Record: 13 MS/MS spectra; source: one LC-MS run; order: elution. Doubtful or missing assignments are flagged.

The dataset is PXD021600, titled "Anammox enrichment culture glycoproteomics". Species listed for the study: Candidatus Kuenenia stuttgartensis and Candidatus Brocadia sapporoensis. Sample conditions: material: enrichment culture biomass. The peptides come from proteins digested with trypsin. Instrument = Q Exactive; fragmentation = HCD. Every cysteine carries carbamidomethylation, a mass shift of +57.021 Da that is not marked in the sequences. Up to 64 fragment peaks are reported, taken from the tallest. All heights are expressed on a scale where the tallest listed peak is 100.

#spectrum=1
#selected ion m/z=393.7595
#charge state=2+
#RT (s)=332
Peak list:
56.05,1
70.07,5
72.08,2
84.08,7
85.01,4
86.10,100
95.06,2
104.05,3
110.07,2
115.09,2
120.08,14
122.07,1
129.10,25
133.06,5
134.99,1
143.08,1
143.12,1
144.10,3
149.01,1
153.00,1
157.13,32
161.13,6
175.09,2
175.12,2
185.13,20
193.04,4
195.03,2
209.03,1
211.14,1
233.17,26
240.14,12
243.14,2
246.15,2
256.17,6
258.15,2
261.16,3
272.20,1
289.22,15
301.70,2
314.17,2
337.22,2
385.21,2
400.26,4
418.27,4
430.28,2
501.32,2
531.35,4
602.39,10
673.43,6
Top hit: LAALEKK(me) (0.85)
Ions assigned: K-NH3 immonium (84.08), L/I immonium (86.10), internal AA-CO (115.09), internal AA (143.08), y(1)-H2O (143.12), y(1)-NH3 (144.10), a(2) (157.13), y(1) (161.13), b(2) (185.13), internal EK-H2O (240.14), internal LE (243.14), b(3) (256.17), internal EK (258.15), y(2)-NH3 (272.20), y(2) (289.22), y(5)²⁺ (301.70), internal ALE (314.17), y(6)²⁺ (337.22), internal AALE (385.21), y(3)-H2O (400.26), y(3) (418.27), y(4) (531.35), y(5) (602.39), y(6) (673.43)

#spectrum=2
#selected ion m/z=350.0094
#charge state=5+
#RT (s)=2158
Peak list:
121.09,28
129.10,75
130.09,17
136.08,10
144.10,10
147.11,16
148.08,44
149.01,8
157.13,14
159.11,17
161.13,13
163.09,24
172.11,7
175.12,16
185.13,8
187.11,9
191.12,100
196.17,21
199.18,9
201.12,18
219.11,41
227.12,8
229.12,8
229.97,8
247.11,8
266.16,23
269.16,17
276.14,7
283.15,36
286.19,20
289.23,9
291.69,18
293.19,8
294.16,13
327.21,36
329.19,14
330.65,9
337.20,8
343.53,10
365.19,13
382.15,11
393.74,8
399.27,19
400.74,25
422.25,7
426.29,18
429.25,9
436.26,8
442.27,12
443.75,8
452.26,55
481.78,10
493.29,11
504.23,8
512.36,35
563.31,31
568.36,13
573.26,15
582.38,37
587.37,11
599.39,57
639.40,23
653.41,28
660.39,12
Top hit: KLEAIVETGIKPHPGR isolated at M+1 (0.40)
Ions assigned: y(1) (175.12), y(3) (329.19), b(4) (442.27), y(9)²⁺ (481.78), y(5) (563.31)

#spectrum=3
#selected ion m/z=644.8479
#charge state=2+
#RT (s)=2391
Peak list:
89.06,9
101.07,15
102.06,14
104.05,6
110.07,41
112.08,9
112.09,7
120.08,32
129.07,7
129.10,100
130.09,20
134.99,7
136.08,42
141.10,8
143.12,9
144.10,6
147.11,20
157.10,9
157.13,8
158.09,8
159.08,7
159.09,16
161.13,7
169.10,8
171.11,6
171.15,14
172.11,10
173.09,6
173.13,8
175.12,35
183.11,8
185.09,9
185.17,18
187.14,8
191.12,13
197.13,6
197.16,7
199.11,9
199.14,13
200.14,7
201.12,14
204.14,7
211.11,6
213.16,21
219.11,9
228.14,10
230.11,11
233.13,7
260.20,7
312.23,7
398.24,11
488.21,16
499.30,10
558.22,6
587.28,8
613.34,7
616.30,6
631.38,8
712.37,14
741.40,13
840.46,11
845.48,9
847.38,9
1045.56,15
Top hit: AFTQVQNPNIR isolated at M+1 (0.90)
Ions assigned: Q immonium (101.07), R-NH3 immonium (112.09), F immonium (120.08), y(1)-NH3 (158.09), y(1) (175.12), a(2) (191.12), b(2) (219.11), y(4) (499.30), y(5) (613.34), y(6) (741.40), y(7) (840.46)

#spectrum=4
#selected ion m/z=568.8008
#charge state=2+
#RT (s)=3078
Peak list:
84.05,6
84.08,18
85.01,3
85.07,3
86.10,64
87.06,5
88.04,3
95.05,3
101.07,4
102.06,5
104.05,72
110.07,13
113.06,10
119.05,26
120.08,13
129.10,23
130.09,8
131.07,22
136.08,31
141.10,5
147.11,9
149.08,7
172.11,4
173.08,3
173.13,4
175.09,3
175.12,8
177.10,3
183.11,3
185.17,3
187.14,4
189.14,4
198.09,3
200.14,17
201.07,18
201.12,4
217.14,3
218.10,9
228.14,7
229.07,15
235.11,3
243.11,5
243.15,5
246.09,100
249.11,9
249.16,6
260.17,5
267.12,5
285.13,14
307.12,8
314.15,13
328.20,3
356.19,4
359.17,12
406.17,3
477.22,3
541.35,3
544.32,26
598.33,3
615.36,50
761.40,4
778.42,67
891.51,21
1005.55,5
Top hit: MNIYAGNLAR(me) (0.90)
Ions assigned: L/I immonium (86.10), N immonium (87.06), M immonium (104.05), Y immonium (136.08), y(1)-NH3 (172.11), y(1) (189.14), internal NI-CO (200.14), a(2) (218.10), internal NI (228.14), b(2)-NH3 (229.07), internal YA (235.11), internal AGN (243.11), y(2)-NH3 (243.15), b(2) (246.09), y(2) (260.17), internal AGNL (356.19), b(3) (359.17), internal YAGN (406.17), y(5) (544.32), y(6)-NH3 (598.33), y(6) (615.36), y(7)-NH3 (761.40), y(7) (778.42), y(8) (891.51), y(9) (1005.55)

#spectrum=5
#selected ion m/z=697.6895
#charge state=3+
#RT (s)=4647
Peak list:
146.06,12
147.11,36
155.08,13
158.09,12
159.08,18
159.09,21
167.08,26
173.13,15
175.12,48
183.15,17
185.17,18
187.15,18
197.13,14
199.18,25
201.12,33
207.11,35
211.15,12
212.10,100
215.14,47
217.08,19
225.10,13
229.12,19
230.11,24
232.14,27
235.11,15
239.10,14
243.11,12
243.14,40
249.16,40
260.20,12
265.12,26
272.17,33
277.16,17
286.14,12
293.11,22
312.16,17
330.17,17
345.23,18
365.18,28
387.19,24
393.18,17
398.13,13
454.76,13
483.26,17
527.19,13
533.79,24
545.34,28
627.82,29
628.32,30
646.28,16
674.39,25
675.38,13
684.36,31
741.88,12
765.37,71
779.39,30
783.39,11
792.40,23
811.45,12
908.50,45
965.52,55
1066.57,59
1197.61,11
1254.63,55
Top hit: GTAYITDIGMTGPHESILGR isolated at M+2 (0.99)
Ions assigned: internal GP (155.08), y(1)-NH3 (158.09), b(2) (159.08), internal SI-CO (173.13), y(1) (175.12), internal IT-CO (187.15), internal IT-H2O (197.13), internal SI (201.12), internal AY-CO (207.11), b(3)-H2O (212.10), internal IT (215.14), internal TD (217.08), internal DI (229.12), b(3) (230.11), y(2) (232.14), internal AY (235.11), internal YI-CO (249.16), internal YI (277.16), internal DIG (286.14), internal ITD-H2O (312.16), internal ITD (330.17), y(3) (345.23), a(4) (365.18), internal TDIG (387.19), b(4) (393.18), y(8)²⁺ (454.76), y(9)²⁺ (483.26), y(10)²⁺ (533.79), y(5) (545.34), y(12)²⁺ (627.82), y(12)²⁺ 13C (628.32), y(6) (674.39), y(13)²⁺ (684.36), y(14)²⁺ (741.88), y(15)-H2O²⁺ (783.39), y(15)²⁺ (792.40), y(7) (811.45), y(8) (908.50), y(9) (965.52), y(10) (1066.57), y(11) (1197.61), y(12) (1254.63)

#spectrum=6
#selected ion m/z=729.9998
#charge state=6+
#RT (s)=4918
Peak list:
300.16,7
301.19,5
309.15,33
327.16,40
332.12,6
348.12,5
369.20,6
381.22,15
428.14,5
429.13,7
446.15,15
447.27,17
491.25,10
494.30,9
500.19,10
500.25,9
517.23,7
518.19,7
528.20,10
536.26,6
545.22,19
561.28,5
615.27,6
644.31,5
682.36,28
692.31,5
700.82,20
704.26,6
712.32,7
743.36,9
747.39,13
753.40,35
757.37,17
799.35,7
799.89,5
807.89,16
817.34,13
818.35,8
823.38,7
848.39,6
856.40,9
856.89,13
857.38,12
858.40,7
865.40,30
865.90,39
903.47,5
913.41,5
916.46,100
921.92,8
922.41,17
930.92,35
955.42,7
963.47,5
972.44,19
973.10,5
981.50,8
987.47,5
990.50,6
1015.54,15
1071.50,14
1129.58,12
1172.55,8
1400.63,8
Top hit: ADW(ox)EADLLATGGIEECPARYPNMHDDFSTNPHSVNYHK isolated at M+1 (0.55)
Ions assigned: y(8)²⁺ (491.25), b(4) (518.19), y(4) (561.28), b(6) (704.26), y(6) (747.39), b(7) (817.34), y(8) (981.50)

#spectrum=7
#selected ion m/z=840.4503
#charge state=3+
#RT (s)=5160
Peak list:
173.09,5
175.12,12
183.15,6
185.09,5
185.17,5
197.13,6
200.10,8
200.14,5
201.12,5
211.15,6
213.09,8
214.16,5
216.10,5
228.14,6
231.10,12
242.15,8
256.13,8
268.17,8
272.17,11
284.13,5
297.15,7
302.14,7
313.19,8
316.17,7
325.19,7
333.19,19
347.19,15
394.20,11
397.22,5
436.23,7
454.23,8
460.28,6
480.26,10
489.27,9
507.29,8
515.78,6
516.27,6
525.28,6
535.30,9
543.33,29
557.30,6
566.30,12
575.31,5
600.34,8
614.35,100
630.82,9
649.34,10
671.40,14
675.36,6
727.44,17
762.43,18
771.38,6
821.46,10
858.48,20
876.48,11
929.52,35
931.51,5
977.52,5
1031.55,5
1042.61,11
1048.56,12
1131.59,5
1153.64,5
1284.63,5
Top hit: LQGHVNINTATEAQLAMLPGIGE(me)K (0.85)
Ions assigned: internal TA (173.09), internal LP-CO (183.15), internal AQ (200.10), internal NI-CO (200.14), internal LP (211.15), internal TE-H2O (213.09), a(2) (214.16), internal NT (216.10), internal NI (228.14), internal TE (231.10), b(2) (242.15), internal LPG (268.17), internal ATE-H2O (284.13), internal ATE (302.14), internal AQL (313.19), b(6)-H2O²⁺ (316.17), internal PGIG (325.19), y(3) (347.19), b(4) (436.23), y(4) (460.28), b(9)-H2O²⁺ (480.26), b(9)²⁺ (489.27), b(10)-H2O²⁺ (515.78), b(10)-NH3²⁺ (516.27), b(5) (535.30), b(11)-H2O²⁺ (566.30), b(11)²⁺ (575.31), y(6) (614.35), b(12)-H2O²⁺ (630.82), b(6) (649.34), b(13)²⁺ (675.36), y(7) (727.44), b(7) (762.43), y(8) (858.48), b(8) (876.48), y(9) (929.52), b(9) (977.52), b(10)-NH3 (1031.55), y(10) (1042.61), b(10) (1048.56), b(11)-H2O (1131.59), y(11)-NH3 (1153.64)

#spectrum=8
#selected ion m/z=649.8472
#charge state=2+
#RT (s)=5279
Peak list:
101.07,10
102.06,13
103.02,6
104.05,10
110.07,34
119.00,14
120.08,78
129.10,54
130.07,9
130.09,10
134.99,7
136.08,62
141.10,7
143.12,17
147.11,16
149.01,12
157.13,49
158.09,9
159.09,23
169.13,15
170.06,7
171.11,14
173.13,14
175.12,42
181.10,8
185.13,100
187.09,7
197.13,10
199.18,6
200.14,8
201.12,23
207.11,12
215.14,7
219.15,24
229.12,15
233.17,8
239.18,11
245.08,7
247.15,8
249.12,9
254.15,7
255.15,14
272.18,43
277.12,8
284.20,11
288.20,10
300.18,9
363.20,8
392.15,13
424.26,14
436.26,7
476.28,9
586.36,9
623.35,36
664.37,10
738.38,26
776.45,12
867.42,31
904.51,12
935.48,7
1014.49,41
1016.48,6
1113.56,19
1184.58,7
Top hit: IAVFEDFITSR isolated at M+1 (0.99)
Ions assigned: E immonium (102.06), F immonium (120.08), internal AV-CO (143.12), a(2) (157.13), y(1)-NH3 (158.09), internal AV (171.11), y(1) (175.12), b(2) (185.13), internal IT-H2O (197.13), internal IT (215.14), internal VF-CO (219.15), internal ED (245.08), internal VF (247.15), internal FE-CO (249.12), internal FE (277.12), b(3) (284.20), y(3) (363.20), internal FED (392.15), y(4) (476.28), y(5) (623.35), y(6) (738.38), y(7) (867.42), b(8) (935.48), y(8) (1014.49), y(9) (1113.56)

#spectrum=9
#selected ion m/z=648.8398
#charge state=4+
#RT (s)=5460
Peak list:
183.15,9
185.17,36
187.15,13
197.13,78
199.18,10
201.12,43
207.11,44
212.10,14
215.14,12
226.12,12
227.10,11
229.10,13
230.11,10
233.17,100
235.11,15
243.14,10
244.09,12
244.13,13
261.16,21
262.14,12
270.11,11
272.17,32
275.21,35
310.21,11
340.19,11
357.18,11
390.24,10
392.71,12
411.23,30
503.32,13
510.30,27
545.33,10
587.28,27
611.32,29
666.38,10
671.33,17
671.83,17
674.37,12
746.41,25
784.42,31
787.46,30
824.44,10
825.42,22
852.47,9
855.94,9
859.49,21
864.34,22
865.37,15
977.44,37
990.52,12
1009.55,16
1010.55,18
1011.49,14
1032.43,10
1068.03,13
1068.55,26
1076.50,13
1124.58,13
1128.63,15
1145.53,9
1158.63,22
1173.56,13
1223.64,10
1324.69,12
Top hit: FIPVLSGAFRDDDPAMLNEIDKK isolated at M+1 (0.90)
Ions assigned: a(2) (233.17), b(2) (261.16), y(2) (275.21), internal IPV (310.21), internal LNE (357.18), y(3) (390.24), y(4) (503.32), y(6) (746.41), y(7) (859.49), y(8) (990.52), y(18)²⁺ (1011.49), y(19)²⁺ (1068.03), y(10) (1158.63)

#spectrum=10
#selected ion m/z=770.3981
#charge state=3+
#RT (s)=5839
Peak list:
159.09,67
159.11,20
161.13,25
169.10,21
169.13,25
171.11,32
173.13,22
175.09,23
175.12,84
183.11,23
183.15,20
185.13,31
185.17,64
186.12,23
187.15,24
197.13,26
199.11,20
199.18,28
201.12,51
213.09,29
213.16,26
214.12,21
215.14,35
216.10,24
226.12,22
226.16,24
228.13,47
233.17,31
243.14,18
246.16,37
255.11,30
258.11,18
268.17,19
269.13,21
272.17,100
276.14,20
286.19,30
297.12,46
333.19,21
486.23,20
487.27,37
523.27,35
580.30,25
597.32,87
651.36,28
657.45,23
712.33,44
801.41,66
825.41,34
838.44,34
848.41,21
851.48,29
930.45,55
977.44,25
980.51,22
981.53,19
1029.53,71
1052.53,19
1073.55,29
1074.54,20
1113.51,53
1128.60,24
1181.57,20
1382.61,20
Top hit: ERPVDDILNEFESIKGQYR isolated at M+1 (0.99)
Ions assigned: y(1) (175.12), b(2)-NH3 (269.13), y(4) (523.27), y(5) (651.36), b(6) (712.33), b(7) (825.41), y(7) (851.48), y(8) (980.51), b(9) (1052.53), b(10) (1181.57)

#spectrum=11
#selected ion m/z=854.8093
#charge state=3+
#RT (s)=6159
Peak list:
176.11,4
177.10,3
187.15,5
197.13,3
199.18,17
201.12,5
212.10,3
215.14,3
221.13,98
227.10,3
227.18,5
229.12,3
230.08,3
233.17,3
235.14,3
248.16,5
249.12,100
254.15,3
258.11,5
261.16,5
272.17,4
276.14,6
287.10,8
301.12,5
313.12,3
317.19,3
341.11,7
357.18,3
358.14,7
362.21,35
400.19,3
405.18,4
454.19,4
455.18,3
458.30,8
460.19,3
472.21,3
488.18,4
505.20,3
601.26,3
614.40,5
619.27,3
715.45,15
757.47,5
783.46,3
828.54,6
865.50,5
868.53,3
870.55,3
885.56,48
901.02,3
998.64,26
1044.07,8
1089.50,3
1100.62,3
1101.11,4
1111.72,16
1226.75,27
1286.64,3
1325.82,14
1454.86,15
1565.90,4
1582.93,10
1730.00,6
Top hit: TFLIGNDAFQEVDIIGITRPITK isolated at M+1 (0.99)
Ions assigned: internal IT-CO (187.15), internal IT-H2O (197.13), internal LI-CO (199.18), internal EV-CO (201.12), internal IT (215.14), a(2) (221.13), internal LI (227.18), internal EV (229.12), internal ND (230.08), internal FL-CO (233.17), y(2) (248.16), b(2) (249.12), internal QE (258.11), internal FL (261.16), internal FQ (276.14), internal GND (287.10), internal NDA (301.12), internal QEV (357.18), internal GNDA (358.14), b(3) (362.21), internal IGND (400.19), internal FQE (405.18), y(4) (458.30), internal QEVD (472.21), y(5) (614.40), y(6) (715.45), y(7) (828.54), y(15)²⁺ (865.50), y(8)-NH3 (868.53), y(8) (885.56), y(16)²⁺ (901.02), y(9) (998.64), y(19)²⁺ (1044.07), y(10) (1111.72), y(11) (1226.75), y(12) (1325.82), y(13) (1454.86), y(14)-NH3 (1565.90), y(14) (1582.93), y(15) (1730.00)

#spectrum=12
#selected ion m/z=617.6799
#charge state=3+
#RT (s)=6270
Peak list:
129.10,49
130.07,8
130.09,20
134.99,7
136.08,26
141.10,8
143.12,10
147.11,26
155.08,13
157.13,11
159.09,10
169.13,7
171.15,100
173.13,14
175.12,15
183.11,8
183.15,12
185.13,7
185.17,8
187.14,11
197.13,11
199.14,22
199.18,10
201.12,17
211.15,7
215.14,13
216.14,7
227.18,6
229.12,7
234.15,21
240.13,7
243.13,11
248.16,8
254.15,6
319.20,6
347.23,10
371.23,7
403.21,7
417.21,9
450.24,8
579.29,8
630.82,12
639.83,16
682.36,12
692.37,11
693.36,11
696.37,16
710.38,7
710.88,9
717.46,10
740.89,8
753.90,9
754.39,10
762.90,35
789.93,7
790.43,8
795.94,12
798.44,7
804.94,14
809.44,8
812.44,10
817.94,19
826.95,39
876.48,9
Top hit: VVGPLSIETSIGSLLLSK with a calcium ion in place of two protons (+37.947 Da); the site is not settled (0.40)
Ions assigned: y(1)-H2O (129.10), y(1)-NH3 (130.09), y(1) (147.11), a(2) (171.15), b(2) (199.14), y(2)-H2O (216.14), y(2) (234.15), internal VGP (254.15), y(3) (347.23), internal IGSL (371.23), y(7) (717.46), y(15)-NH3²⁺ (789.93), y(15)-NH3²⁺ 13C (790.43), y(15)²⁺ (798.44), y(16)-H2O²⁺ (817.94), y(16)²⁺ (826.95), y(17)²⁺ (876.48)

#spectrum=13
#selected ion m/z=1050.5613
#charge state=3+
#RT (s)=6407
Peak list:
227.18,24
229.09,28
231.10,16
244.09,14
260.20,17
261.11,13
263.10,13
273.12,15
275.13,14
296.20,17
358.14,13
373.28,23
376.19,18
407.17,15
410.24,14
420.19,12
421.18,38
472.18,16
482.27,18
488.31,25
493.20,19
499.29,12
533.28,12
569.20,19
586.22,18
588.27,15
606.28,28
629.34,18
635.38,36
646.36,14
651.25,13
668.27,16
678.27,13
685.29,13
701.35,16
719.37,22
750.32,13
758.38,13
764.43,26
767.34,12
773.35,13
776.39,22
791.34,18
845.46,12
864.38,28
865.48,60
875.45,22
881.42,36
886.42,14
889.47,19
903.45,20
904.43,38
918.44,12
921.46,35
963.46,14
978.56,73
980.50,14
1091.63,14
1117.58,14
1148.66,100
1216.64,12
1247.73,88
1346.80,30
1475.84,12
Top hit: LLTGNFSGMPVVNNNNEVVGIITEFDLIK isolated at M+2 (0.90)
Ions assigned: b(2) (227.18), internal NN (229.09), internal TE (231.10), internal NE (244.09), y(2) (260.20), internal FD (263.10), internal TGN (273.12), internal PVV (296.20), internal NNE (358.14), y(3) (373.28), internal FDL (376.19), internal PVVN (410.24), internal TGNF (420.19), internal NNNE (472.18), b(5)-NH3 (482.27), y(4) (488.31), internal TEFD (493.20), b(5) (499.29), b(6)-NH3 (629.34), y(5) (635.38), b(6) (646.36), y(6) (764.43), y(7) (865.48), b(9)-H2O (903.45), b(9)-NH3 (904.43), b(9) (921.46), y(8) (978.56), y(9) (1091.63), b(11) (1117.58), y(10) (1148.66), b(12) (1216.64), y(11) (1247.73), y(12) (1346.80), y(13) (1475.84)